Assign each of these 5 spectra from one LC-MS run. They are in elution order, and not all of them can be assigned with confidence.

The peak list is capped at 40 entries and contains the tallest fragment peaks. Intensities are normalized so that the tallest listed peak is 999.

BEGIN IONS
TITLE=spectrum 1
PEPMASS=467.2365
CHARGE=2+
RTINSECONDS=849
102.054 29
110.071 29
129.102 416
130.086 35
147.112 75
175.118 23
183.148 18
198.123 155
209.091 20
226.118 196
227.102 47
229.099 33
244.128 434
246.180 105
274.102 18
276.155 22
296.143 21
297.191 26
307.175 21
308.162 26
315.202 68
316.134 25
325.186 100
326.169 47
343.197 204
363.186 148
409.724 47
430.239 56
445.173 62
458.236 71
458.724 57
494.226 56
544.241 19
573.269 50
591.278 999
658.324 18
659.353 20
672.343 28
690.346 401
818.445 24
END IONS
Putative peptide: N(deam)KVPMSEK (confidence 0.99)
Formula: C39H68N10O14S; Error: -5.6 ppm; Intensity explained: 87%; Bonds covered: 7 of 7; Source protein: Thyroglobulin (TG, P01266)
Labelled peaks:
imm. E	102.054
y1-H2O	129.102
y1-NH3	130.086
y1	147.112
b2-H2O	226.118
b2-NH3	227.102
int(PM)	229.099
b2	244.128
y2	276.155
y5++	296.143
a3	315.202
int(PMS)	316.134
b3-H2O	325.186
b3-NH3	326.169
b3	343.197
y3	363.186
y7++	409.724
int(PMSE)	445.173
parent-H2O++	458.236
parent-NH3++	458.724
y4	494.226
y5-H2O	573.269
y5	591.278
b6	658.324
y6-H2O	672.343
y6	690.346
y7	818.445

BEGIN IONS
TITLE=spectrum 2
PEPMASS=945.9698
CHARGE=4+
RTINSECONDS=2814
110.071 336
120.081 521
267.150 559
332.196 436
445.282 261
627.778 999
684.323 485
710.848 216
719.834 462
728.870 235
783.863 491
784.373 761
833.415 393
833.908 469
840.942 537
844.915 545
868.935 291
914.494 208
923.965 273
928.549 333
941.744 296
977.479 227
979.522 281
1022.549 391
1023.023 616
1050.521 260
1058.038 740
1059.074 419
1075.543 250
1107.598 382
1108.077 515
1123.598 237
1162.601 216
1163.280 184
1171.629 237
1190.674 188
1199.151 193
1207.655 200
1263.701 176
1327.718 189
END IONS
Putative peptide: FFSDKETFHDIAQVASEFPGAQHYVGGNAALIGQK picked at isotope +1 (confidence 0.90)
Formula: C172H251N45O52; Intensity explained: 54%; Bonds covered: 12 of 34; Source protein: ADP-dependent glucokinase (ADPGK, Q9BRR6)
Labelled peaks:
imm. H	110.071
imm. F	120.081
a2	267.150
y3	332.196
y4	445.282
b10++	627.778
b11++	684.323
b12-H2O++	710.848
b12++	719.834
b13++	783.863
b14++	833.415
y17++	840.942
b15++	868.935
y18++	914.494
y21++	1058.038
y22++	1107.598
y23-H2O++	1162.601
y23++	1171.629
y12	1190.674
y13	1327.718

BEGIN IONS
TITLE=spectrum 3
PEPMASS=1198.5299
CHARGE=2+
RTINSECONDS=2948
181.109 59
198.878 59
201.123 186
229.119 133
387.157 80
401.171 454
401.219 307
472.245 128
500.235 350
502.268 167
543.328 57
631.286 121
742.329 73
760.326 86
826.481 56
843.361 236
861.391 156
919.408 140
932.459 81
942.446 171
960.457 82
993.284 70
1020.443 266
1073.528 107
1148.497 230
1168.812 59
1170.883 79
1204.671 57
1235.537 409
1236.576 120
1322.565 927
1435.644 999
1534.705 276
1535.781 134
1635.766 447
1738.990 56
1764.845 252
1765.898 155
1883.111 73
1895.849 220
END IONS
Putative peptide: DLGDVMETVLSSQTC(cam)EQTPER picked at isotope +1 (confidence 0.90)
Formula: C96H159N27O40S2; Intensity explained: 77%; Bonds covered: 14 of 20; Source protein: Thyroglobulin (TG, P01266)
Labelled peaks:
a2	201.123
b2	229.119
b4	401.171
y3	401.219
a5	472.245
b5	500.235
y4	502.268
b6	631.286
y6-NH3	742.329
b7	760.326
b8-H2O	843.361
y7	919.408
y8	1020.443
b10	1073.528
y9	1148.497
y10	1235.537
y11	1322.565
y12	1435.644
y13	1534.705
y14	1635.766
y16	1895.849

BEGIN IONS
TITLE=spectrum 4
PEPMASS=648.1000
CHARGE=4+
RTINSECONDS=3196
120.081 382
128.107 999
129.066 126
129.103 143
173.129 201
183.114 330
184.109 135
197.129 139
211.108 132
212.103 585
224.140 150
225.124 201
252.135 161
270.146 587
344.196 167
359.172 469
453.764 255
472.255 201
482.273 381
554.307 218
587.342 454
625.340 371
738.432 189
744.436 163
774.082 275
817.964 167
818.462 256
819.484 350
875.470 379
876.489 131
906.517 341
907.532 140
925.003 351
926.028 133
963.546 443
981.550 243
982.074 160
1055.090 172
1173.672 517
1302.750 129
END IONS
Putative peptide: (ac)-LNPNFLVDFGKEPLGPALAHELR (confidence 0.99)
Formula: C120H185N31O33; Error: -1.6 ppm; Intensity explained: 75%; Bonds covered: 12 of 22; Source protein: Methanethiol oxidase (SELENBP1, Q13228)
Labelled peaks:
imm. F	120.081
a1	128.107
int(NP-CO)	184.109
int(NP)	212.103
b2-H2O	252.135
b2	270.146
int(PNF)	359.172
y8++	453.764
int(PNFL)	472.255
y9++	482.273
y4	554.307
y11++	587.342
y5	625.340
y6	738.432
y21+++	774.082
y15++	817.964
y15++ isotope	818.462
y16++	875.470
y8	906.517
y17++	925.003
y9	963.546
y18++	981.550
y19++	1055.090
y11	1173.672

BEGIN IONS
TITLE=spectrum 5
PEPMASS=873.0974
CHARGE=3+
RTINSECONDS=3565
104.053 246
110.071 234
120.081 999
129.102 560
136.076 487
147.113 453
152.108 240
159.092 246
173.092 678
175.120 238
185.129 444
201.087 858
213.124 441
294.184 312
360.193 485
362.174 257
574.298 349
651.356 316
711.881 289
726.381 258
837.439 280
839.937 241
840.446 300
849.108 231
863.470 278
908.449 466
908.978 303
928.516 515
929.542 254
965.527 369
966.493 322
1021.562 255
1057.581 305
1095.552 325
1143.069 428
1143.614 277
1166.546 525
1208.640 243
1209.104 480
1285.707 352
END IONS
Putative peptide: AEMDQILHGLDKVAEEWAQGTFK picked at isotope +1 (confidence 0.60) or AEMDQ(deam)ILHGLDKVAEEWAQGTFK (confidence 0.30)
Source protein: Argininosuccinate lyase (ASL, P04424)
Labelled peaks (top candidate):
imm. M	104.053
imm. H	110.071
imm. F	120.081
y1-H2O	129.102
y1	147.113
imm. W	159.092
a2	173.092
b2	201.087
y2	294.184
y6	651.356
y7	837.439
y15++	839.937
y16++	908.449
y20++	1143.069
y10	1166.546

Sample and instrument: This one is from Homo sapiens. The digest was prepared with trypsin. Fragmentation mode: HCD.